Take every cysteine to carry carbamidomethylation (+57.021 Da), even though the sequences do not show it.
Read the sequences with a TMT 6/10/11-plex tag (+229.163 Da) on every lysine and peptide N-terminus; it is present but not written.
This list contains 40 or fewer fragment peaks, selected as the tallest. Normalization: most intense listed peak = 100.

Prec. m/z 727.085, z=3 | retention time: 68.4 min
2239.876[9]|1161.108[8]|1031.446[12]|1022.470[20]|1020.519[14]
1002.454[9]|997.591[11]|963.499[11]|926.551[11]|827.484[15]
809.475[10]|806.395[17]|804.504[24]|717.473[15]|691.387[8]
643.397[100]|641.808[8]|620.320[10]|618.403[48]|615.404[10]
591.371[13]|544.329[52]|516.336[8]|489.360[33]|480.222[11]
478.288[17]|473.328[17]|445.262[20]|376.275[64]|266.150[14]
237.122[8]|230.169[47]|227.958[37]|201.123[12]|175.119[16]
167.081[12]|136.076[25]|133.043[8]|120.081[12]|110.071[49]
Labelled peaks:
  376.28 y(1)
  489.36 y(2)
  618.40 y(3)
  717.47 y(4)
  804.50 y(5)
  445.26 b(2)
  544.33 b(3)
  643.40 b(4)
  827.48 b(6)
  926.55 b(7)
  997.59 b(8)
  809.48 b(6)-H2O
  516.34 a(3)
  615.40 a(4)
  136.08 imm(Y)
  230.17 tag ion
What it could be:
1. SQVVPSVANTYSVEIK (0.99)
Mods: only the fixed ones; Molecular formula: C92[13C]8H165N21[15N]2O30; Share of listed intensity explained: 58%; From protein: Terribly reduced optic lobes, isoform BD (trol, A0ACD4DAU3); Position in protein: 2170-2185; Organism: Drosophila melanogaster; Neutral mass: 2178.233 Da

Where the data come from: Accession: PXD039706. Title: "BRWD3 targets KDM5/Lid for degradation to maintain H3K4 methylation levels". organism=Drosophila melanogaster. Sample details: material: embryos; time: 18-24 h after egg laying; extract: anti-HA immunoprecipitation; mixed conditions: BRWD3-HA IP and Oregon-R control IP, 3 replicates each. The protease here was trypsin. MS/MS on Orbitrap Fusion, fragmentation by HCD.